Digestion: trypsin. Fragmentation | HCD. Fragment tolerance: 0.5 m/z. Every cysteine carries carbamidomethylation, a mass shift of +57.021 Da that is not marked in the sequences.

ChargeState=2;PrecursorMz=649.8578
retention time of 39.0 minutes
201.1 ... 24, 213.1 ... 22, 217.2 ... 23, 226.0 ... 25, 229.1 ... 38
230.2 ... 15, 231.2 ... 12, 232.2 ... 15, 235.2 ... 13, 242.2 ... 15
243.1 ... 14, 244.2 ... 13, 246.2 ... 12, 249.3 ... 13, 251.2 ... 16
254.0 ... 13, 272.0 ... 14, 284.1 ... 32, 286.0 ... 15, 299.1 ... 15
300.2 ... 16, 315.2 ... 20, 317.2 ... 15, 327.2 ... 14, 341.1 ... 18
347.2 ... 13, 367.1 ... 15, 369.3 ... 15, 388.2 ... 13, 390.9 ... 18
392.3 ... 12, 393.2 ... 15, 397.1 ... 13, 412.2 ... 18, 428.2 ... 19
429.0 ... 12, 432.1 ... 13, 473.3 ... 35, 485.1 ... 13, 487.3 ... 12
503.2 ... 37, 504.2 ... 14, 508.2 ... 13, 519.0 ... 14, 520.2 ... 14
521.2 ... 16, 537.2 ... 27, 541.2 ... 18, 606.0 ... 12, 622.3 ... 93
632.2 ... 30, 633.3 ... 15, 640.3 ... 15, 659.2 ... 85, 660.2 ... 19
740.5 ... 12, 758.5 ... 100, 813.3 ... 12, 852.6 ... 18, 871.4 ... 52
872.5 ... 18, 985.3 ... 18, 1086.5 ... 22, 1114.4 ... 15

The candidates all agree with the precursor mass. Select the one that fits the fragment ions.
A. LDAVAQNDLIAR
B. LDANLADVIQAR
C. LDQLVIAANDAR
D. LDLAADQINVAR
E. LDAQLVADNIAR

E fits best. Count the b and y ions that match: 3 for A, 4 for B, 2 for C, 2 for D and 10 for E.

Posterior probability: 99%
Fragment annotation: {"246.2": "y2+", "473.3": "y4+", "659.2": "y6+", "758.5": "y7+", "871.4": "y8+", "229.1": "b2+", "300.2": "b3+", "428.2": "b4+", "541.2": "b5+", "640.3": "b6+", "622.3": "b6-H2O+", "201.1": "a2+", "660.2": "y6+ 13C", "872.5": "y8+ 13C"}